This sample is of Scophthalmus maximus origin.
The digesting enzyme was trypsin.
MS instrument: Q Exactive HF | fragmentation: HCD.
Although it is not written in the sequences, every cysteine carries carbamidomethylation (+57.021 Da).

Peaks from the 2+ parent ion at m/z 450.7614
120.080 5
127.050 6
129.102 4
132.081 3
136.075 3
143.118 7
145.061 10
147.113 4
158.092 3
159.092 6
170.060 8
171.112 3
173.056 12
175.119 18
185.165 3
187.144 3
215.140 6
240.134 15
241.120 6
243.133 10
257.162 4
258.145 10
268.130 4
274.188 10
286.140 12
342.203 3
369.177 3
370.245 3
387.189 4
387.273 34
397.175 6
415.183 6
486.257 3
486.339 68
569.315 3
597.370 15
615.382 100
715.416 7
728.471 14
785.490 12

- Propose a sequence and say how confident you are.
  - N[Deamidated]GLEVLVR (confidence 0.99)

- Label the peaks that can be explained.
  143.118 -> GL-CO internal | 145.061 -> a2 | 158.092 -> y1-NH3 | 171.112 -> GL internal | 173.056 -> b2 | 175.119 -> y1 | 215.140 -> LE-CO internal | 243.133 -> LE internal | 257.162 -> y2-NH3 | 258.145 -> a3 | 268.130 -> b3-H2O | 274.188 -> y2 | 286.140 -> b3 | 342.203 -> LEV internal | 370.245 -> y3-NH3 | 387.189 -> a4 | 387.273 -> y3 | 397.175 -> b4-H2O | 415.183 -> b4 | 486.339 -> y4 | 597.370 -> y5-H2O | 615.382 -> y5 | 728.471 -> y6 | 785.490 -> y7

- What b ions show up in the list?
  b2, b3 and b4.

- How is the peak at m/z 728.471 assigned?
  What appears at m/z 728.471 is y6, namely the last 6 residues (LEVLVR), charge 1+.

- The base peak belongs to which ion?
  The peak at m/z 615.382 comes from y5, that is, the last 5 residues (EVLVR), charge 1+.

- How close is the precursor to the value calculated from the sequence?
  m/z (calc) = 450.7611; error = +0.7 ppm.